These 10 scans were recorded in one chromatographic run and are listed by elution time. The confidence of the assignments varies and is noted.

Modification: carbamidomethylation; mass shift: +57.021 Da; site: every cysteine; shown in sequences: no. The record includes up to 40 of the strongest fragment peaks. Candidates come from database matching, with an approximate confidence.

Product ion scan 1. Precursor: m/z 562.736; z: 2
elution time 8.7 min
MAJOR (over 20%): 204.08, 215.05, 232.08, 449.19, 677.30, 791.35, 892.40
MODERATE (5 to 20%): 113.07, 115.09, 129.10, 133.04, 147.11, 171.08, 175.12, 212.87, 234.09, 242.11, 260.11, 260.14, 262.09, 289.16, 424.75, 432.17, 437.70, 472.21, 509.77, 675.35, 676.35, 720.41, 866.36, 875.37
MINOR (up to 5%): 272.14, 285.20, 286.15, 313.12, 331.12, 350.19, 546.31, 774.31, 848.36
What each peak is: 175.12 [y1 +R], 289.16 [y2 +N], 449.19 [y3 +C], 677.30 [y5 +DL], 791.35 [y6 +N], 892.40 [y7 +T], 232.08 [b2 +AC], 272.14 [y2-NH3], 432.17 [y3-NH3], 875.37 [y7-NH3], 437.70 [y7-H2O²⁺], 204.08 [a2], 234.09 [CT-CO internal], 262.09 [CT internal], 313.12 [TND-H2O internal], 331.12 [TND internal], 133.04 [Imm-C(cam)]
Call: ACTNDLCNR at M+1 (0.99)
Calculated mass: 1122.4546 Da
Backbone bonds with an ion: 6 of 8
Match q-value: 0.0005
Protein's organism: Danio rerio
Order not fixed by the main ion series: A1-C2, D5-L6

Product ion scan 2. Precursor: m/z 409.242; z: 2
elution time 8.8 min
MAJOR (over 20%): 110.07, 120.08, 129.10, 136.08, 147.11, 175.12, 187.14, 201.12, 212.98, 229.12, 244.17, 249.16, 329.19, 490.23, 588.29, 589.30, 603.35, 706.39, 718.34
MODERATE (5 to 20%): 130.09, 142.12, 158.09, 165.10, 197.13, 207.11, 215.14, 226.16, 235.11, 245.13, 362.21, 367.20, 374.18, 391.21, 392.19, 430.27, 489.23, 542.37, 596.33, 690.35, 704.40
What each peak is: 147.11 [y1 +K], 362.21 [y4 +SAG], 603.35 [y7 +AAV], 704.40 [y8 +T], 215.14 [b2 +LT], 129.10 [y1-H2O], 130.09 [y1-NH3], 197.13 [b2-H2O], 187.14 [a2]
Call: LTAAVSAGK (0.80) / another sequence or form (0.20)

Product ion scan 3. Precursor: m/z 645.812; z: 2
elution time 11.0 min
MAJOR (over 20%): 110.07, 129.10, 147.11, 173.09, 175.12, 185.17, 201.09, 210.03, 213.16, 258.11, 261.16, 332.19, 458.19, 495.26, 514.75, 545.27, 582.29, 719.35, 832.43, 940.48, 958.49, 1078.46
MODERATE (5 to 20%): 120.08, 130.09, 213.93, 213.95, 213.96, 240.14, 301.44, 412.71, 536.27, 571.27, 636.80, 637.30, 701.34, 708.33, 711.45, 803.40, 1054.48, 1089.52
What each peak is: 147.11 [y1 +K], 261.16 [y2 +N], 495.26 [y4 +SF], 582.29 [y5 +S], 719.35 [y6 +H], 832.43 [y7 +I], 1089.52 [y9 +EQ], 545.27 [y9²⁺], 201.09 [b2 +AE], 458.19 [b4 +EQ], 571.27 [b5 +I], 708.33 [b6 +H], 129.10 [y1-H2O], 130.09 [y1-NH3], 701.34 [y6-H2O], 536.27 [y9-H2O²⁺], 173.09 [a2], 636.80 [prec-NH3²⁺], 258.11 [EQ internal], 110.07 [Imm-H], 120.08 [Imm-F], 637.30 [prec-NH3²⁺+i]
Call: AEEQIHSSFNK at M+1 (0.99)
Calculated mass: 1288.6048 Da
Backbone bonds with an ion: 7 of 10
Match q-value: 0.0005
Order not fixed by the main ion series: A1-E2, E3-Q4, S8-F9

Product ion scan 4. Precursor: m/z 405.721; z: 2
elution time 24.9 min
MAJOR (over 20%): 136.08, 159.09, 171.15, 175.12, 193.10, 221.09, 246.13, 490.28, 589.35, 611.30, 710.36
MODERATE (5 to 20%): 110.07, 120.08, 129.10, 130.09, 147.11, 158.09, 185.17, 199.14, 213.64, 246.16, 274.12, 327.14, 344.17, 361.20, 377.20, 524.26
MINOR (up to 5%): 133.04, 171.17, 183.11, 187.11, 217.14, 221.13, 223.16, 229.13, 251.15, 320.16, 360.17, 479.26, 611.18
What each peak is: 175.12 [y1 +R], 246.16 [y2 +A], 377.20 [y3 +M], 490.28 [y4 +L], 589.35 [y5 +V], 221.09 [b2 +GY], 320.16 [b3 +V], 158.09 [y1-NH3], 229.13 [y2-NH3], 360.17 [y3-NH3], 193.10 [a2], 136.08 [Imm-Y]
Call: GYVLMAR at M+1 (0.99)
Calculated mass: 808.4265 Da
Backbone bonds with an ion: 5 of 6
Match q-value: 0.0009
Protein's organism: Danio rerio
Order not fixed by the main ion series: G1-Y2

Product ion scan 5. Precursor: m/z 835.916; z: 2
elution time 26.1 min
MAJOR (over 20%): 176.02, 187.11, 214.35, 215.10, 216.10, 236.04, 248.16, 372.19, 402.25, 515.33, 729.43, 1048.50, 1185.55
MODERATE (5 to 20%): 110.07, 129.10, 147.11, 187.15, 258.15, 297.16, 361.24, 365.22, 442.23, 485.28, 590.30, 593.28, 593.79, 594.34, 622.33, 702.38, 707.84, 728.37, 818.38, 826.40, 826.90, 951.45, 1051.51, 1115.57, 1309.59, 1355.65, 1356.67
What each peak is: 147.11 [y1 +K], 248.16 [y2 +T], 361.24 [y3 +L], 951.45 [y8], 1048.50 [y9 +P], 1185.55 [y10 +H], 593.28 [y10²⁺], 1355.65 [y12 +GI], 216.10 [b2 +NT], 372.19 [b4 +VG], 485.28 [b5 +I], 622.33 [b6 +H], 1051.51 [b10], 1309.59 [b12 +EE], 129.10 [y1-H2O], 297.16 [b3-H2O], 594.34 [a6], 826.40 [prec-H2O²⁺], 826.90 [prec-NH3²⁺], 258.15 [TVG internal], 110.07 [Imm-H], 593.79 [y10²⁺+i]
Call: NTVGIHPTCAEELTK at M+1 (0.99)
Calculated mass: 1668.8141 Da
Backbone bonds with an ion: 10 of 14
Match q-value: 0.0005
Protein's organism: Danio rerio
Order not fixed by the main ion series: N1-T2, T8-A10

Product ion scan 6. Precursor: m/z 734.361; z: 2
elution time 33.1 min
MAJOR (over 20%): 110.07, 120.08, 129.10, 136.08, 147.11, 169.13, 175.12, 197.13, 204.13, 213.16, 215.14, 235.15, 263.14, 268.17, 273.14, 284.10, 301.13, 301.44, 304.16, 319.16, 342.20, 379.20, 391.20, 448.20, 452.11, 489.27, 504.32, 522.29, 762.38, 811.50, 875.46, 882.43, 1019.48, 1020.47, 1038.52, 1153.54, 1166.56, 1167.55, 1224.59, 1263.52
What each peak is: 175.12 [y1 +R], 304.16 [y2 +E], 762.38 [y7], 875.46 [y8 +L], 1038.52 [y9 +Y], 1153.54 [y10 +D], 1224.59 [y11 +A], 215.14 [a2], 136.08 [Imm-Y]
Call: EIADYLSAGKDER at M+1 (0.99)
Calculated mass: 1465.7049 Da
Backbone bonds with an ion: 7 of 12
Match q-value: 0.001
Protein's organism: Danio rerio
Order not fixed by the main ion series: E1-I2, S7-D11

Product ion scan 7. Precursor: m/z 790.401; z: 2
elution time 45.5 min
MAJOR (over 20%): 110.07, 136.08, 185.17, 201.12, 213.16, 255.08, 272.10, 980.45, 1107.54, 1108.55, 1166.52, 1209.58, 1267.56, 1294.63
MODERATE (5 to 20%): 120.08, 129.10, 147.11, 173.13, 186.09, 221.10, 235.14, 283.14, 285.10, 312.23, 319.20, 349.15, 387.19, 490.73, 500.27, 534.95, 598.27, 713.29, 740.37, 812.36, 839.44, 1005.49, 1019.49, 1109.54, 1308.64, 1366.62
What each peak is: 147.11 [y1 +K], 598.27 [y5], 713.29 [y6 +D], 812.36 [y7 +V], 980.45 [y9 +PA], 490.73 [y9²⁺], 1166.52 [y11 +GE], 1267.56 [y12 +T], 1366.62 [y13 +V], 213.16 [b2 +VL], 312.23 [b3 +V], 129.10 [y1-H2O], 185.17 [a2], 173.13 [VT-CO internal], 201.12 [VT internal], 387.19 [VTGE internal], 120.08 [Imm-F]
Call: VLVTGEPAVDCSGFK at M+1 (0.99)
Calculated mass: 1577.7759 Da
Backbone bonds with an ion: 8 of 14
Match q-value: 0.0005
Protein's organism: Danio rerio
Order not fixed by the main ion series: V1-L2, G5-E6, P7-A8, C11-F14

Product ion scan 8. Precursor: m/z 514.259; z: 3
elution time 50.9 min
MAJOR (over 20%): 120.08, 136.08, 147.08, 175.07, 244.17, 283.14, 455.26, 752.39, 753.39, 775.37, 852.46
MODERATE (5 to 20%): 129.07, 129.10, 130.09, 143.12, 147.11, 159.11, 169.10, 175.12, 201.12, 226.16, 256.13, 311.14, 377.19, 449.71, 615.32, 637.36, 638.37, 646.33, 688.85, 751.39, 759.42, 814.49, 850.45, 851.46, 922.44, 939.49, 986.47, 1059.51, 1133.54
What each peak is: 147.11 [y1 +K], 244.17 [y2 +P], 455.26 [y4 +PN], 1059.51 [y9], 615.32 [y11²⁺ +GL], 688.85 [y12²⁺ +F], 311.14 [b2 +YF], 129.10 [y1-H2O], 130.09 [y1-NH3], 226.16 [y2-H2O], 283.14 [a2], 120.08 [Imm-F], 136.08 [Imm-Y]
Call: YFGLFEGRDPNPK at M+1 (0.99)
Calculated mass: 1538.7518 Da
Backbone bonds with an ion: 6 of 12
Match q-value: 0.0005
Protein's organism: Danio rerio
Order not fixed by the main ion series: G3-L4, F5-D9, P10-N11

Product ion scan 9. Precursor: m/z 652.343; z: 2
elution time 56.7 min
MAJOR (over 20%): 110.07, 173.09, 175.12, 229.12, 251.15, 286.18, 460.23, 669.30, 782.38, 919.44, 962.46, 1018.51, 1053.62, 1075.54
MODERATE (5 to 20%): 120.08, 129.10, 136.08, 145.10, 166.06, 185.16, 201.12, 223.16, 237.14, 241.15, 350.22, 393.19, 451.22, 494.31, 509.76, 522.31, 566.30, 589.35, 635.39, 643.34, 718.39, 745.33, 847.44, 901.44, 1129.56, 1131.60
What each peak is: 175.12 [y1 +R], 393.19 [y2 +W[Dioxidation]], 669.30 [y4 +FE], 782.38 [y5 +L], 919.44 [y6 +H], 460.23 [y6²⁺], 1018.51 [y7 +V], 509.76 [y7²⁺], 1131.60 [y8 +I], 566.30 [y8²⁺], 173.09 [b2 +TA], 286.18 [b3 +I], 522.31 [b5 +VH], 635.39 [b6 +L], 1129.56 [b9 +FEW[Dioxidation]], 901.44 [y6-H2O], 451.22 [y6-H2O²⁺], 145.10 [a2], 494.31 [a5], 643.34 [prec-H2O²⁺], 223.16 [HL-CO internal], 237.14 [VH internal], 251.15 [HL internal], 350.22 [IVH internal], 110.07 [Imm-H], 120.08 [Imm-F]
Call: TAIVHLFEW[Dioxidation]R (0.90)
Calculated mass: 1302.6721 Da
Backbone bonds with an ion: 7 of 9
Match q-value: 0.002
Protein's organism: Danio rerio
Order not fixed by the main ion series: T1-A2, F7-E8

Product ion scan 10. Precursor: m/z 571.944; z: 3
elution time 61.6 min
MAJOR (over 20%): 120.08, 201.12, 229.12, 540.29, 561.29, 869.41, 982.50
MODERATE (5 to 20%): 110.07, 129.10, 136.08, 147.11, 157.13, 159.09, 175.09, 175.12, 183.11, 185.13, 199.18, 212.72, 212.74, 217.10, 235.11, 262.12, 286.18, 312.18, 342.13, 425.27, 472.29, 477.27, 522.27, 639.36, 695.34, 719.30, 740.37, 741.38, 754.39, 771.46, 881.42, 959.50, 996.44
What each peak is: 175.12 [y1 +R], 312.18 [y2 +H], 425.27 [y3 +L], 540.29 [y4 +D], 639.36 [y5 +V], 754.39 [y6 +D], 869.41 [y7 +N[Deamidated]], 982.50 [y8 +L], 229.12 [b2 +DL], 201.12 [a2], 262.12 [FN internal], 110.07 [Imm-H], 120.08 [Imm-F]
Call: DLFNNQLN[Deamidated]DVDLHR (0.99)
Calculated mass: 1712.8118 Da
Backbone bonds with an ion: 9 of 13
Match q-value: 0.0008
Protein's organism: Danio rerio
Order not fixed by the main ion series: D1-L2, F3-Q6

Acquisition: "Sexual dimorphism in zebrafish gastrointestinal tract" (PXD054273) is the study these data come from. The origin of the sample is Danio rerio. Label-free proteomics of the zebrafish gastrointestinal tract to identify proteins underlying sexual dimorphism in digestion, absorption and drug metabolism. Recorded for this sample: material: gastrointestinal tract. Protein digestion was performed with trypsin. Setup: Q Exactive HF, HCD.